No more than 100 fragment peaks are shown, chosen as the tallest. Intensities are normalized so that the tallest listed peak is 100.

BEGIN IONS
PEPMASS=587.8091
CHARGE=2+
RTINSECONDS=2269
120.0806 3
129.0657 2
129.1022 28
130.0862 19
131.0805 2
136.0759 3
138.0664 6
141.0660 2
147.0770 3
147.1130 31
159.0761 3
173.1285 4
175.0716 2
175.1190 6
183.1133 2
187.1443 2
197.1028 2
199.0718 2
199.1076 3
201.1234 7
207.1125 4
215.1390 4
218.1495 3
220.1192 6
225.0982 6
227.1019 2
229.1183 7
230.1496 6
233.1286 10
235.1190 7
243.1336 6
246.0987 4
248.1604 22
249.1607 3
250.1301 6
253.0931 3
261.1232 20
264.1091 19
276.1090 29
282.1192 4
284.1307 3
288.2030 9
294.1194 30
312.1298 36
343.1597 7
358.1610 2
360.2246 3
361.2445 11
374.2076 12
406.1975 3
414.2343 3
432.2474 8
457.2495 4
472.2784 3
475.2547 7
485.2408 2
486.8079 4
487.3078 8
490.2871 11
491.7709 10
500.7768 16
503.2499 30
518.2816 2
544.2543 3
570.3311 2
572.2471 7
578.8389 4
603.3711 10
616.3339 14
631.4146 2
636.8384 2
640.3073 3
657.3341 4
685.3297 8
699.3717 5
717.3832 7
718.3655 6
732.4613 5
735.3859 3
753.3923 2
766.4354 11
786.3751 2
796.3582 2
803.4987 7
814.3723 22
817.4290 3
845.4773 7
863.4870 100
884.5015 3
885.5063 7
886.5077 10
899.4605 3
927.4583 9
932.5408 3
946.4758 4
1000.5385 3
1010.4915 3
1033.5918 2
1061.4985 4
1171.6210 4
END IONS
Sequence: SSHPYIELTK, confident, 99%
Chemical formula: C53H83N13O17; Theoretical neutral mass: 1173.6030 Da; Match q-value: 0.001; Neutral mass: 1173.604 Da; Peptide ends: one end was not made by the enzyme; Stretches of unproven order: none
Ions assigned:
129.10 → y_1-H2O
130.09 → y_1-NH3
136.08 → Imm-Y
147.08 → a_2
147.11 → y_1
175.07 → b_2
187.14 → internal-LT-CO
197.10 → internal-SH-CO
215.14 → internal-LT
225.10 → internal-SH
230.15 → y_2-H2O
233.13 → internal-PY-CO
235.12 → internal-HP
243.13 → internal-IE
248.16 → y_2
261.12 → internal-PY
294.12 → b_3-H2O
312.13 → b_3
361.24 → y_3
374.21 → internal-PYI
406.20 → internal-YIE
432.25 → y_7 2+
472.28 → y_4-H2O
490.29 → y_4
491.77 → y_8-H2O 2+
500.78 → y_8 2+
503.25 → internal-PYIE
544.25 → a_5
572.25 → b_5
603.37 → y_5
616.33 → internal-PYIEL
657.33 → a_6
685.33 → b_6
717.38 → internal-PYIELT
766.44 → y_6
786.38 → a_7
796.36 → b_7-H2O
814.37 → b_7
845.48 → y_7-H2O
863.49 → y_7
899.46 → a_8
927.46 → b_8
1000.54 → y_8
1010.49 → b_9-H2O

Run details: Conditions of this sample: organism: Metallosphaera javensis; material: whole cells; treatment: none (host monoculture). Digestion: trypsin. Which instrument and fragmentation? Orbitrap Exploris 480 and HCD.